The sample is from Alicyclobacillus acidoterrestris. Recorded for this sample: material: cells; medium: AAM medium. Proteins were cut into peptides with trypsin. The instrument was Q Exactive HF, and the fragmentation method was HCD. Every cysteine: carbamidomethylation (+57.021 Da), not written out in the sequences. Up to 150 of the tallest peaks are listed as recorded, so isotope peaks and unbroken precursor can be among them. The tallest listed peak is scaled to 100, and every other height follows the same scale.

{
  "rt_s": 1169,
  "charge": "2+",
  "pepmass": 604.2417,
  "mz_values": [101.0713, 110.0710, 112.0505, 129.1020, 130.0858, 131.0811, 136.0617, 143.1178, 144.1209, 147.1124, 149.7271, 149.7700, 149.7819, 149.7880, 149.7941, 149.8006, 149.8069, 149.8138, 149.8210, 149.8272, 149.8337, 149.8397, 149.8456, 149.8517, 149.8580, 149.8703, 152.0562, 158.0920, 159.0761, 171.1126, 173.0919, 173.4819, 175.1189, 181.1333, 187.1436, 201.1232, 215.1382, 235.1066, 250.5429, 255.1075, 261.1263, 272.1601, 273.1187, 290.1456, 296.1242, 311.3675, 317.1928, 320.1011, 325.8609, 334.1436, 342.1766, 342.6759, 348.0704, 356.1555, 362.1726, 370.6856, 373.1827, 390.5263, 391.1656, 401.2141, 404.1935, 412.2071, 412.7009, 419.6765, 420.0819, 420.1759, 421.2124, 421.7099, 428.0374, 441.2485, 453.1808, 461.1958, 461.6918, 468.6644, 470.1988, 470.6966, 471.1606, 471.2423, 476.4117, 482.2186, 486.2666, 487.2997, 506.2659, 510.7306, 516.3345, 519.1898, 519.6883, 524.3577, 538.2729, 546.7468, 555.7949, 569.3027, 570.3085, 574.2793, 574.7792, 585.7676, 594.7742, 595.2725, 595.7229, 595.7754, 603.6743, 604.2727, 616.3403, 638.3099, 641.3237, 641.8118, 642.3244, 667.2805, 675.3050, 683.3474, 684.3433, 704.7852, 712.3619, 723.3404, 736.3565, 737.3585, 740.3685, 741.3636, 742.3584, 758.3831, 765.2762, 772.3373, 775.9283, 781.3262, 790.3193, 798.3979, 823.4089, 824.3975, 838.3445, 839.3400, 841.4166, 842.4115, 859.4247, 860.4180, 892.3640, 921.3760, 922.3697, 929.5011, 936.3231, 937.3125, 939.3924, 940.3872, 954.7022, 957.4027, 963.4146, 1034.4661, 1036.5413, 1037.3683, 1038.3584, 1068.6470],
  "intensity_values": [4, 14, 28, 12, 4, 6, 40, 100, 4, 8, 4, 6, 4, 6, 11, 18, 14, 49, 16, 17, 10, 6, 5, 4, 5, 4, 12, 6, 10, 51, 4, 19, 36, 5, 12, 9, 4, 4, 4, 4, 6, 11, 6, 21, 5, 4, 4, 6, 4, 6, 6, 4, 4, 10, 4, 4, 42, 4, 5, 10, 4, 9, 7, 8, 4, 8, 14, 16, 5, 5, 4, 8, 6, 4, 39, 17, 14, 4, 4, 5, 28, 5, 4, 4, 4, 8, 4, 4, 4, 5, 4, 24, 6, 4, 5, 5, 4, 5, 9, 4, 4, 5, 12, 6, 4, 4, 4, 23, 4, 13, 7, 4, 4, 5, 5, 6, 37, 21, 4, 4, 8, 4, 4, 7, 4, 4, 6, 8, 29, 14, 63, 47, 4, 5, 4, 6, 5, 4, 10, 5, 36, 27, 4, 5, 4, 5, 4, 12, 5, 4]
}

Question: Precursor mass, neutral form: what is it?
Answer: The expression (m/z − 1.00728) × 2 evaluates to 1206.469 Da.

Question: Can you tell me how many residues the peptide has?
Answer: 10 residues long.

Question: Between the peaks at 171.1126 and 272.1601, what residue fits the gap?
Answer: The interval measures 101.0475 and matches threonine (T), residue mass 101.0477.

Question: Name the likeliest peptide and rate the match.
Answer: AVTGNT[+79.9663]IT[+79.9663]DR - 0.99

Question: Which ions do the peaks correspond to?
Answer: y1 +R = 175.12; y2 +D = 290.15; y3 +T[+79.9663] = 471.16; y7 = 936.32; y7(2+) = 468.66; y8 +T = 1037.37; y8(2+) = 519.19; b2 +AV = 171.11; b3 +T = 272.16; y1-NH3 = 158.09; y2-NH3 = 273.12; y3-H3PO4 = 373.18; y4-H3PO4 = 486.27; y5-H3PO4 = 667.28; y5-H3PO4(2+) = 334.14; y6-H3PO4 = 781.33; y6-H3PO4(2+) = 391.17; y7-H3PO4 = 838.34; y7-H3PO4(2+) = 419.68; y8-H3PO4 = 939.39; y8-H3PO4(2+) = 470.20; a2 = 143.12; prec-NH3(2+) = 595.72; a2 isotope = 144.12; y7-H3PO4(2+) isotope = 420.18; y8-H3PO4(2+) isotope = 470.70; y8(2+) isotope = 519.69